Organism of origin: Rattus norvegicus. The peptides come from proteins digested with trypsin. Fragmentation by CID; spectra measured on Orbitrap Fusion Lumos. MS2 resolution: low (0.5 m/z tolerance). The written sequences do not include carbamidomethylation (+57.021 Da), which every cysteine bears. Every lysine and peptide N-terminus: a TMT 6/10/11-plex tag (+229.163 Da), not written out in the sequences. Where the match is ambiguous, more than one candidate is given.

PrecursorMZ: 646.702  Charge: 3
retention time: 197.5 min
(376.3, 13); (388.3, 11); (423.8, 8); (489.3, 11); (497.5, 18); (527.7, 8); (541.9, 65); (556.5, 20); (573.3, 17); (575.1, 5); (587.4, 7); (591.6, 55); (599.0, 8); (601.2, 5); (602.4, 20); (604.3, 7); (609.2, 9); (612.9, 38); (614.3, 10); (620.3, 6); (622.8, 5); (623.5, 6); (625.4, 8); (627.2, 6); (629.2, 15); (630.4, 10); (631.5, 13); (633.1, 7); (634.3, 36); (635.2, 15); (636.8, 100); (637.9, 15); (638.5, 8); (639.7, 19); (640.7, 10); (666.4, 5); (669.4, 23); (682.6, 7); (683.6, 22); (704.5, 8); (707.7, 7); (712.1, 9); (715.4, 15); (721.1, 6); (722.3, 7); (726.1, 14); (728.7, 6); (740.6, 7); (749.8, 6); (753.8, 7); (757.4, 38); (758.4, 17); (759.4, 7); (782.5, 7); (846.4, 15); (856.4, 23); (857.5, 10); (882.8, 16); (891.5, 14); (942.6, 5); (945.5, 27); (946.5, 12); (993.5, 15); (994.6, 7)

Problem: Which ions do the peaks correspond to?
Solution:
mz,ion
573.3,y5
757.4,y7
856.4,y8
993.5,y9
497.5,y9 2+
704.5,b5
846.4,b7
945.5,b8
541.9,b9 2+
591.6,b10 2+
683.6,b12 2+
712.1,b13 2+
376.3,a2
758.4,y7 iso1
857.5,y8 iso1
946.5,b8 iso1
994.6,y9 iso1

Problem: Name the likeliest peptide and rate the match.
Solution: {"SSTAQAAVHVIAGLLDR": "99%"}

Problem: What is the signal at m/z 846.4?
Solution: The peak at m/z 846.4 belongs to b7, i.e. the first 7 residues (SSTAQAA), charge 1+.

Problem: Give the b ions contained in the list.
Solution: b5, b7, b8, b9, b10, b12 and b13.